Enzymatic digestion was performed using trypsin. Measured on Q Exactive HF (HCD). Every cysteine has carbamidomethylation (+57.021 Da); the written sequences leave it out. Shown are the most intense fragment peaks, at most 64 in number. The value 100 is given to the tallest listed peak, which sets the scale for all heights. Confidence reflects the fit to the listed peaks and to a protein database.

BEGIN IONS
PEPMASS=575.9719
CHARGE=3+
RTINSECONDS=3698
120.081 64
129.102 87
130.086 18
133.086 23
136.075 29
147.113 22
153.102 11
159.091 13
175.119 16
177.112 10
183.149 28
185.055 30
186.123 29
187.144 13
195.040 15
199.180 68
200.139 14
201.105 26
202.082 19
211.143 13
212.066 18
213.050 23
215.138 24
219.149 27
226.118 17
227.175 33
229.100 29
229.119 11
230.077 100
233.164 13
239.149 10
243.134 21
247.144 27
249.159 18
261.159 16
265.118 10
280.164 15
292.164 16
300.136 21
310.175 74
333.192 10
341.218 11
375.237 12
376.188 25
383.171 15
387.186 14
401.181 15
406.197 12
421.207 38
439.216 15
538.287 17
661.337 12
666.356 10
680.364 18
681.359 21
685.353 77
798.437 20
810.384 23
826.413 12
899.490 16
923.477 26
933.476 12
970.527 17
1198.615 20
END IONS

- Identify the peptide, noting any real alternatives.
  DNIGKPMATLFVEYK (prob. 0.90)

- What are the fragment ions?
  b2+	230.08
y1-H2O+	129.10
y5+	685.35
y2+	310.18
Imm-F	120.08
y3-H2O+	421.21
Imm-Y	136.08
FVE internal	376.19
b8-NH3+	810.38
b2-NH3+	213.05
y1+	147.11
PMA internal	300.14
y6+	798.44
y10+	1198.62
a2+	202.08
y1-NH3+	130.09
b2-H2O+	212.07
y4+	538.29
y8+	970.53
y2-H2O+	292.16
y7+	899.49
y3+	439.22
PMATLF internal	661.34

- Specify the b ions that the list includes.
  b2.

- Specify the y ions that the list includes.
  y1, y2, y3, y4, y5, y6, y7, y8 and y10.